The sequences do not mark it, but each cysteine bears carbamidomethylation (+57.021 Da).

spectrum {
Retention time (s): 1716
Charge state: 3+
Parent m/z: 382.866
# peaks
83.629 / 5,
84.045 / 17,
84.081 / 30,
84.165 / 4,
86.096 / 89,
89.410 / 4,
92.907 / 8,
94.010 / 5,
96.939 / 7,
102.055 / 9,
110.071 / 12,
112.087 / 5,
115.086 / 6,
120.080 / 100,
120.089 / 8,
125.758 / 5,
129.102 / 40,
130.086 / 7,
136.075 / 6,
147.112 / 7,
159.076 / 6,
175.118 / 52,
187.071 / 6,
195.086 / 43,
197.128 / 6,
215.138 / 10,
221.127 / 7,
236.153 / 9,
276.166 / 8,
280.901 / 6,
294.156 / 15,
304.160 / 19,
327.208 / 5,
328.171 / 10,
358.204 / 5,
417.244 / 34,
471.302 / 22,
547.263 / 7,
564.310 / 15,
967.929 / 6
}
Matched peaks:
y1+ 175.12
y2+ 304.16
y3+ 417.24
y4+ 564.31
b2+ 195.09
b3+ 294.16
immonium E-H2O 84.05
immonium L/I 86.10
immonium E 102.06
immonium H 110.07
immonium R-NH3 112.09
immonium F 120.08
Ranked matches: {"GHVSTTFLER": "99%"}
Modified residues: none | Elemental formula: C50H79N15O16 | Calculated mass: 1145.5829 Da | Share of listed intensity explained: 61% | Source protein: Biotin carboxylase (accC, A0A0K2GCB2) | Species: Nitrospira moscoviensis | Observed mass: 1145.576 Da

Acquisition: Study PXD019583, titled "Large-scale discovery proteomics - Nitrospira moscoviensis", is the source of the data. Sample organism: Nitrospira moscoviensis. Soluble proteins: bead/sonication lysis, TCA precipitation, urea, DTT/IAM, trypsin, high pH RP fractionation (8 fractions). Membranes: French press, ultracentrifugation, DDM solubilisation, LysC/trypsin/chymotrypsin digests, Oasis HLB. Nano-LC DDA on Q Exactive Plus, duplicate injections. Conditions of this sample: run type: fraction series; strain: M-1; genome: NZ_CP011801.1; material: cells; medium: NOB mineral salts medium with nitrite; setting: membrane bioreactor, steady state; extract: soluble protein fraction, high pH reversed-phase fractionated; fraction: high pH fraction 5. enzyme=trypsin.